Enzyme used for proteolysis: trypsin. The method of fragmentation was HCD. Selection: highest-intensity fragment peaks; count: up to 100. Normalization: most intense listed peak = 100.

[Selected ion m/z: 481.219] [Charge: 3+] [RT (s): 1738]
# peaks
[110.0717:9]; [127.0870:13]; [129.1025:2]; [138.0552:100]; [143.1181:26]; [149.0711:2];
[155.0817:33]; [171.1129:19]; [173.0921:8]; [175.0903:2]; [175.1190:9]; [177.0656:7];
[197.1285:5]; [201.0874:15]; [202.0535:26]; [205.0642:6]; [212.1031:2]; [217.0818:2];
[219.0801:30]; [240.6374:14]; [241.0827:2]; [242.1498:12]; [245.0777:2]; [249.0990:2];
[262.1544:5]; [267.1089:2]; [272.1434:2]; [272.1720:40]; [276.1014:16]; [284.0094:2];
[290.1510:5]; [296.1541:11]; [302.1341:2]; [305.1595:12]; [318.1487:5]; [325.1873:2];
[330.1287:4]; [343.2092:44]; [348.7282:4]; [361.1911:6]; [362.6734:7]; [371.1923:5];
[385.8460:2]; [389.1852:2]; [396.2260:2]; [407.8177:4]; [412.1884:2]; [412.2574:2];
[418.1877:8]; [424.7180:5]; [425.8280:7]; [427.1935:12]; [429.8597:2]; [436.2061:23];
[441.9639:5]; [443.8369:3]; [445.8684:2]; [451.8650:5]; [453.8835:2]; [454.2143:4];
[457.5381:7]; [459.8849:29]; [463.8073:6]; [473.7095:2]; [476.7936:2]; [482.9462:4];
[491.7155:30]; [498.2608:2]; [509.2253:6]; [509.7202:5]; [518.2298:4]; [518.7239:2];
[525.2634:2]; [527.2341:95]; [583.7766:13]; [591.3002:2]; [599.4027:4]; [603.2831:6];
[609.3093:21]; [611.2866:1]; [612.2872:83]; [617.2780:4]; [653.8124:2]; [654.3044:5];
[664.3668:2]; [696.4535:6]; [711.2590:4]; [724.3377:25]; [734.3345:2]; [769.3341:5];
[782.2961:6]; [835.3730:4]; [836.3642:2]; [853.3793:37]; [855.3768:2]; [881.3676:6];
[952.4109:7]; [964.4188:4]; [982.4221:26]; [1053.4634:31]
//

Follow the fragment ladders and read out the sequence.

Converting the precursor at m/z 481.219 (3+) to neutral mass gives 1440.635 Da.

The y ions, taken from the C-terminus, build up from water plus a proton (19.018):
y1 175.1190: +156.1012 = R
y2 272.1720: +97.0530 = P
y3 343.2092: +71.0372 = A
y5 609.3093: +266.1001 = a gap that may be E + H (this step gives no order)
y6 724.3377: +115.0284 = D
y7 853.3793: +129.0416 = E
y8 982.4221: +129.0428 = E
y9 1053.4634: +71.0413 = A
The whole peptide (MH+) lies 388.18 above the last y ion, matching a stretch of undetermined residues

b series from the N-terminal end, starting value H+ (1.007):
b2 219.0801: +218.0728 = a gap that may be A + M(+15.99), or M + S (this step gives no order)
b3 276.1014: +57.0213 = G
b4 389.1852: +113.0838 = L/I

Together the steps give [gap 218.0728]GLAEED[gap 266.1001]APR, with each open stretch written as its mass. Each L may be isoleucine.

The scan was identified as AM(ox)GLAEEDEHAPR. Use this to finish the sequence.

The gap of 218.0728 is AM(ox), calculated 218.073.
The gap of 266.1001 is EH, calculated 266.102.
Peptide mass: 1440.630 Da (calculated).

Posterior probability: 99%
Interpreted peaks:
- 110.0717: imm(H)
- 143.1181: internal-GL-CO
- 155.0817: b2-CH4SO
- 171.1129: internal-GL
- 173.0921: internal-AE-CO
- 175.1190: y1
- 201.0874: internal-AE
- 205.0642: internal-M(ox)G
- 212.1031: b3-CH4SO
- 217.0818: internal-ED-CO
- 219.0801: b2
- 240.6374: y4++
- 242.1498: internal-GLA
- 245.0777: internal-ED
- 249.0990: internal-EH-H2O
- 267.1089: internal-EH
- 272.1720: y2
- 276.1014: b3
- 296.1541: y5-H2O++
- 305.1595: y5++
- 318.1487: internal-M(ox)GL
- 325.1873: b4-CH4SO
- 330.1287: internal-AEE
- 343.2092: y3
- 361.1911: a4
- 362.6734: y6++
- 371.1923: internal-GLAE
- 389.1852: b4
- 396.2260: b5-CH4SO
- 418.1877: y7-H2O++
- 427.1935: y7++
- 457.5381: y12+++
- 459.8849: parent-CH4SO+++
- 491.7155: y8++
- 518.2298: y9-H2O++
- 518.7239: y9-NH3++
- 525.2634: b6-CH4SO
- 527.2341: y9++
- 583.7766: y10++
- 591.3002: y5-H2O
- 603.2831: y11-H2O++
- 609.3093: y5
- 612.2872: y11++
- 724.3377: y6
- 769.3341: b8-CH4SO
- 835.3730: y7-H2O
- 853.3793: y7
- 964.4188: y8-H2O
- 982.4221: y8
- 1053.4634: y9